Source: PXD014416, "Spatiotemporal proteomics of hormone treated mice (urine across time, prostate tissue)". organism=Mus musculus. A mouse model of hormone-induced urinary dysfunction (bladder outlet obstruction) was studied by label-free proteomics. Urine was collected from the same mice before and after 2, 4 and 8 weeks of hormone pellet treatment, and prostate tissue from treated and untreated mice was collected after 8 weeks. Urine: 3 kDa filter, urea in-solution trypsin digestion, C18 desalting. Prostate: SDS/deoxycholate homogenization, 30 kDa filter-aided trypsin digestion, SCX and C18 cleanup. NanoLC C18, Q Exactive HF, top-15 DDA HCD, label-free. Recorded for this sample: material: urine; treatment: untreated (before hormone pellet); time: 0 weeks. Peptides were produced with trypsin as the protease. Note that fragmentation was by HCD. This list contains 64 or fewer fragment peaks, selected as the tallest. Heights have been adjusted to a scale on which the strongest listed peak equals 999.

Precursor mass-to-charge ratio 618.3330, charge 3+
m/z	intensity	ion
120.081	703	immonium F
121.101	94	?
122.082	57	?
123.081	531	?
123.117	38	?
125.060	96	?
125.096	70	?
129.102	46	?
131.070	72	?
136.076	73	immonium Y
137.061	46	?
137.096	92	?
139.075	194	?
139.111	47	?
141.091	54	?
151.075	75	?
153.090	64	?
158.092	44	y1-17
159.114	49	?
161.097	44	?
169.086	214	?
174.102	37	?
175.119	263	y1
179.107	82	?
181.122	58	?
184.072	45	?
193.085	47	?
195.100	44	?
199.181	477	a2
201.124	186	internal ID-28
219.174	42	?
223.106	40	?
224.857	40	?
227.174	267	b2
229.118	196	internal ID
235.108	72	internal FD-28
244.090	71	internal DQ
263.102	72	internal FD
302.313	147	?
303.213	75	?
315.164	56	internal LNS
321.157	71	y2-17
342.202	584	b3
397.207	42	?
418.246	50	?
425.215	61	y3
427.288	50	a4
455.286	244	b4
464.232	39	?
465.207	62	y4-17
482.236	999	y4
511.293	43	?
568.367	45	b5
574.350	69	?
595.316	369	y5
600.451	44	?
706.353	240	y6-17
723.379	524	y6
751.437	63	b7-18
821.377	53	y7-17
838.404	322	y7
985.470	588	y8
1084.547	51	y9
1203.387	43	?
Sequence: IIDLLNSVFDQLGSYR - firm
Mods: none
Precursor error: +2.2 ppm
Matched intensity: 70%
Cleavages seen: 12 of 15
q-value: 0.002
Organism: Mus musculus
Neutral mass: 1851.977 Da
Cleavage: one end was not made by the enzyme
Order not fixed by the main ion series: N6-S7, S14-Y15